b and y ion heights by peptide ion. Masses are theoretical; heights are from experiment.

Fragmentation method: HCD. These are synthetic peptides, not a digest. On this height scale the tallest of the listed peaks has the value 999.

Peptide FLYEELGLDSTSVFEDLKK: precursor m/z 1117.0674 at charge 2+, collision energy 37
147.1128 98 y(1)
261.1598 999 b(2)
275.2078 235 y(2)
388.2918 235 y(3)
424.2231 212 b(3)
503.3188 270 y(4)
553.2657 209 b(4)
632.3614 205 y(5)
682.3083 77 b(5)
779.4298 478 y(6)
878.4982 136 y(7)
965.5302 160 y(8)
1066.5779 77 y(9)
1153.6100 246 y(10)
1268.6368 206 y(11)
1381.7209 117 y(12)
1438.7424 387 y(13)
1551.8264 155 y(14)

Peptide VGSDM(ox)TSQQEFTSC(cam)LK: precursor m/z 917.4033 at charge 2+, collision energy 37
147.1128 361 y(1)
157.0972 274 b(2)
244.1292 199 b(3)
260.1969 503 y(2)
359.1561 351 b(4)
420.2275 646 y(3)
507.2596 999 y(4)
608.3073 759 y(5)
755.3756 846 y(6)
884.4182 793 y(7)
1012.4768 340 y(8)
1140.5354 203 y(9)
1227.5674 571 y(10)
1328.6151 177 y(11)

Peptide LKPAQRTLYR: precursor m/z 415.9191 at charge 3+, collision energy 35
175.1190 86 y(1)
242.1863 22 b(2)
338.1823 7 y(2)
454.2591 59 y(7)²⁺
502.7854 999 y(8)²⁺
552.3140 16 y(4)
566.8329 36 y(9)²⁺

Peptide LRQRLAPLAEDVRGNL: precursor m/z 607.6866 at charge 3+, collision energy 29
132.1019 25 y(1)
270.1924 17 b(2)
277.6797 35 b(4)²⁺
334.2217 13 b(5)²⁺
369.7403 59 b(6)²⁺
418.2667 10 b(7)²⁺
474.8087 39 b(8)²⁺
510.3273 22 b(9)²⁺
542.2933 51 y(10)²⁺
558.3358 450 y(5)
574.8486 37 b(10)²⁺
632.3621 999 b(11)²⁺
673.3628 45 y(6)
681.8962 55 b(12)²⁺
776.4337 55 y(14)²⁺
802.4053 66 y(7)
873.4424 114 y(8)
986.5266 27 y(9)
1083.5793 53 y(10)
1267.7004 13 y(12)

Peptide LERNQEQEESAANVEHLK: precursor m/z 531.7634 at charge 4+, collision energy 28
147.1128 470 y(1)
243.1339 264 b(2)
260.1969 347 y(2)
313.1870 135 y(5)²⁺
321.1719 248 b(5)²⁺
370.2085 271 y(6)²⁺
385.6932 597 b(6)²⁺
397.2558 319 y(3)
405.7271 352 y(7)²⁺
449.7225 406 b(7)²⁺
452.2248 113 y(12)³⁺
484.7616 595 y(9)²⁺
513.2780 413 b(4)
514.2438 657 b(8)²⁺
526.2984 991 y(4)
549.2829 442 y(10)²⁺
578.7651 218 b(9)²⁺
613.8042 914 y(11)²⁺
622.2811 337 b(10)²⁺
622.2855 337 b(16)³⁺
625.3668 497 y(5)
627.9731 144 y(16)³⁺
641.3365 544 b(5)
657.7997 85 b(11)²⁺
659.9802 123 b(17)³⁺
670.9874 315 y(17)³⁺
677.8335 410 y(12)²⁺
693.3182 134 b(12)²⁺
739.4097 999 y(6)
742.3548 122 y(13)²⁺
770.3792 617 b(6)
810.4468 697 y(7)
881.4839 242 y(8)
898.4377 153 b(7)
968.5160 401 y(9)
1097.5586 107 y(10)

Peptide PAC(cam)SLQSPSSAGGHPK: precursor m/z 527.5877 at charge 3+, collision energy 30
147.1128 14 y(1)
169.0972 101 b(2)
244.1656 289 y(2)
283.6559 56 y(6)²⁺
327.1719 66 y(7)²⁺
329.1278 152 b(3)
381.2245 50 y(3)
416.1598 311 b(4)
419.2143 999 y(9)²⁺
438.2459 63 y(4)
462.7303 220 y(10)²⁺
495.2674 639 y(5)
529.2439 412 b(5)
566.3045 402 y(6)
653.3365 668 y(7)
657.3025 464 b(6)
669.2988 24 b(14)²⁺
706.8330 43 y(14)²⁺
740.3686 665 y(8)
742.3516 54 y(15)²⁺
744.3345 398 b(7)
837.4213 870 y(9)
924.4534 330 y(10)
928.4193 53 b(9)
1052.5120 16 y(11)